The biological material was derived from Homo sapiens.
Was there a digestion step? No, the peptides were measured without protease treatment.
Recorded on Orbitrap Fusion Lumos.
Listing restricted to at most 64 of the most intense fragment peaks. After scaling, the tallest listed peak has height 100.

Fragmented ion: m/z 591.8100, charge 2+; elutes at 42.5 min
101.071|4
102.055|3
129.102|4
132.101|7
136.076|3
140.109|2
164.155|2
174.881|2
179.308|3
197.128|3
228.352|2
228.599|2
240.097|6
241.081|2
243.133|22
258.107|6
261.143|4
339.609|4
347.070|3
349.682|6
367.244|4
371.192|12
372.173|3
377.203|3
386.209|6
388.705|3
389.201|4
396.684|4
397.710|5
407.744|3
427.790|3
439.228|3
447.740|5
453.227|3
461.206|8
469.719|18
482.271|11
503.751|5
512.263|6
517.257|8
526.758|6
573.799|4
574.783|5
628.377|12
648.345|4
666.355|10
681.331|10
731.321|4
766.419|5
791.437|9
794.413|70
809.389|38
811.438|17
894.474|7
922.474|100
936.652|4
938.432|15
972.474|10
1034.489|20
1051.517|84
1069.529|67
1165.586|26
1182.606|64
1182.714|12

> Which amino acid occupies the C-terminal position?
L/I, that is, leucine or isoleucine.

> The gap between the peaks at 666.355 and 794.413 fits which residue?
Observed difference: 128.058. Matching residue: glutamine (Q). Residue mass: 128.059.

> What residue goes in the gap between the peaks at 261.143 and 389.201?
A difference of 128.058 is observed; it matches glutamine (Q), residue mass 128.059.

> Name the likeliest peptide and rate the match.
IPRDPSQQEL
ID confidence: 99%

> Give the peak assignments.
immonium Q = 101.071, immonium E = 102.055, y1 = 132.101, QE-H2O internal = 240.097, y2-H2O = 243.133, QE internal = 258.107, y2 = 261.143, b3 = 367.244, y3-H2O = 371.192, y3-NH3 = 372.173, b7-H2O++ = 388.705, y3 = 389.201, b7++ = 397.710, b8-NH3++ = 453.227, b4 = 482.271, y4 = 517.257, y9-NH3++ = 526.758, b6-H2O = 648.345, b6 = 666.355, PRDPSQ internal = 681.331, a7 = 766.419, b7 = 794.413, a8 = 894.474, b8 = 922.474, y8 = 972.474, b9-NH3 = 1034.489, b9 = 1051.517, y9 = 1069.529, precursor = 1182.606